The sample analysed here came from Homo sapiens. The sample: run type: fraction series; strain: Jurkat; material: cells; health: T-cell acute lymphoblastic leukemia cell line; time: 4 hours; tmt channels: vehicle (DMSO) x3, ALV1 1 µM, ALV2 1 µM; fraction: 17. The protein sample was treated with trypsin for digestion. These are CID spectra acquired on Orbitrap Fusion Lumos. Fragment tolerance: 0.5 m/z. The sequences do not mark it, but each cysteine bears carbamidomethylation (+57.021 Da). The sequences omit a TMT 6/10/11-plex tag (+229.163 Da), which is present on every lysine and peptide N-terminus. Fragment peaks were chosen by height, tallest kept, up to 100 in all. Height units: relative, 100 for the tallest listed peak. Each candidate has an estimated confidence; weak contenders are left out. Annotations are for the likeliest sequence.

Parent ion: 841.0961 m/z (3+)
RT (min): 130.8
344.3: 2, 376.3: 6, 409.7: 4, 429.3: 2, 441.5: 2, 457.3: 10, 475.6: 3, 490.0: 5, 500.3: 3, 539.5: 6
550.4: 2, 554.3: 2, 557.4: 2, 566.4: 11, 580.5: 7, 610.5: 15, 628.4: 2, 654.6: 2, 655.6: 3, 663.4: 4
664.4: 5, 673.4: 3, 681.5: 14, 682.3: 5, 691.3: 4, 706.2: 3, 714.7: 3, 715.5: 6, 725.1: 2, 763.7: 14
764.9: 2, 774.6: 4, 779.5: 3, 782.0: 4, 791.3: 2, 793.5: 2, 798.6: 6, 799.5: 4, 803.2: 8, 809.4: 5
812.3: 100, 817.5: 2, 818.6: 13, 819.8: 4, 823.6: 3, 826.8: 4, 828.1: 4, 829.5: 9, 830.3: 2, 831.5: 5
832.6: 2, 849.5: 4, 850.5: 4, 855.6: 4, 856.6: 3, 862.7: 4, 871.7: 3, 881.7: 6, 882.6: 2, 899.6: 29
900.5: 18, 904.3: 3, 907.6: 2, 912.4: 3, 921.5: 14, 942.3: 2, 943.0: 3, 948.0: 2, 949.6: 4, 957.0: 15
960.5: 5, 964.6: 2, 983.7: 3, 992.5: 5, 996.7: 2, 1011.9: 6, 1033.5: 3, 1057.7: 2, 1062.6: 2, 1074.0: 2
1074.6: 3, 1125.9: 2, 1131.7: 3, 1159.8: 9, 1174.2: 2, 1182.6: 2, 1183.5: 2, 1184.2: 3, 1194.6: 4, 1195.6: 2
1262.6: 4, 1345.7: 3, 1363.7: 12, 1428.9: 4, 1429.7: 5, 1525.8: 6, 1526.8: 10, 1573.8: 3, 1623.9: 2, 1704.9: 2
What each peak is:
500.3,y4
663.4,y5
849.5,y7
964.6,y8
1194.6,y10
1525.8,y13
763.7,y13 2+
812.3,y14 2+
862.7,y15 2+
344.3,b1
457.3,b2
798.6,b5
899.6,b6
996.7,b7
664.4,b10 2+
779.5,b12 2+
1174.2,b19 2+
831.5,y7-H2O
803.2,y14-H2O 2+
429.3,a2
799.5,b5 M+1
832.6,y7-H2O M+1
900.5,b6 M+1
1195.6,y10 M+1
Peptide matches: {"NLPPFTPPPHTEDSVYPMPR": "99%"}
PTMs: only the fixed ones | Share of listed intensity explained: 42% | Backbone bonds with an ion: 11 of 19 | Organism: Homo sapiens | Precursor neutral mass: 2520.266 Da | Specificity: one end was not made by the enzyme | Stretches of unproven order: P3-F5, P8-H10, T11-E12, S14-V15, P17-P19